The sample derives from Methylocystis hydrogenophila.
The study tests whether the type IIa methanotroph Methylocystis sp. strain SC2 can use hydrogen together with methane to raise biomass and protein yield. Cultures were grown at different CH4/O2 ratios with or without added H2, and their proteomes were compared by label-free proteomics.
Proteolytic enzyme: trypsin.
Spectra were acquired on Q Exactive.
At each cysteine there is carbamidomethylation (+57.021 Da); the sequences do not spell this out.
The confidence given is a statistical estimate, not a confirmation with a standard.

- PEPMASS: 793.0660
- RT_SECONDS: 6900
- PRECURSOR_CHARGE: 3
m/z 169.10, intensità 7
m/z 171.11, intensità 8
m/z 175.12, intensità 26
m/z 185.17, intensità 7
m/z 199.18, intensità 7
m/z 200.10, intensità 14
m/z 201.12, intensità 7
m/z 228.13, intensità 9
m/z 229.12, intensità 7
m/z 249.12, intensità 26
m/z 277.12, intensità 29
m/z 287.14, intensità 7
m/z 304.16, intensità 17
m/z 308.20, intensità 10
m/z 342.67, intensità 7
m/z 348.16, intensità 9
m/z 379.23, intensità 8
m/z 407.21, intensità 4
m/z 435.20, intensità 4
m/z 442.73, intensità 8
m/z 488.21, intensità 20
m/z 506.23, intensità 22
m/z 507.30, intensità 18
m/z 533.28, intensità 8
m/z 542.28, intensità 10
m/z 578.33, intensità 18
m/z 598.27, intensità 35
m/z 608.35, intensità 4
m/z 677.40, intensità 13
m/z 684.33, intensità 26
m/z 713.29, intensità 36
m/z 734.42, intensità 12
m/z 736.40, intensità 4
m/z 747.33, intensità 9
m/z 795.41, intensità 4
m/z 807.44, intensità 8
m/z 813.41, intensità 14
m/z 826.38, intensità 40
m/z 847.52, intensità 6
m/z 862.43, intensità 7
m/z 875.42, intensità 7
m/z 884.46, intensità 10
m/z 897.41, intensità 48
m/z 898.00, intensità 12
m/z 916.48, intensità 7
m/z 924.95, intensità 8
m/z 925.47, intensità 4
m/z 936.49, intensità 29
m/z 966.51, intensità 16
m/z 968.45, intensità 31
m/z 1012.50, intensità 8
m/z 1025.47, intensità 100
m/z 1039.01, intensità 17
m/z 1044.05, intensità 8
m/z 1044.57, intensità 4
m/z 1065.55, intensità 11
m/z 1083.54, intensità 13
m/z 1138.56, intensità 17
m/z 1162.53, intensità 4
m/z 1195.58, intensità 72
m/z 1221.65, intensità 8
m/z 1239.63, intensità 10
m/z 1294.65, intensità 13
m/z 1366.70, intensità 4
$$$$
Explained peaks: 171.11 internal AV; 175.12 y1; 200.10 internal AQ; 201.12 internal LD-CO; 228.13 internal AVG; 229.12 internal LD; 249.12 a2; 277.12 b2; 287.14 y2-NH3; 304.16 y2; 308.20 internal PPI; 348.16 b3; 379.23 internal PPIA; 435.20 y3; 488.21 b5-H2O; 506.23 b5; 578.33 internal PPIAQA; 598.27 y4; 713.29 y5; 795.41 b8-H2O; 813.41 b8; 826.38 y6; 884.46 b9; 897.41 y7; 936.49 y18²⁺; 968.45 y8; 1012.50 b10; 1025.47 y9; 1065.55 b11-H2O; 1083.54 b11; 1138.56 y10; 1195.58 y11; 1239.63 b13; 1294.65 y12
Possible identities:
1. FEAGTPPIAQAVGLGAALDYMER, almost certain, 99%
PTMs: none
Elemental formula: C106H165N27O33S
Theoretical neutral mass: 2376.1784 Da
Matched intensity: 73%
Backbone bonds with an ion: 18 of 22
Source protein: Cysteine desulfurase (EHO51_06795, A0A3G8M3C7)
Protein positions: 281-303
Residues the ladder does not order: F1-E2, G4-T5, P6-I8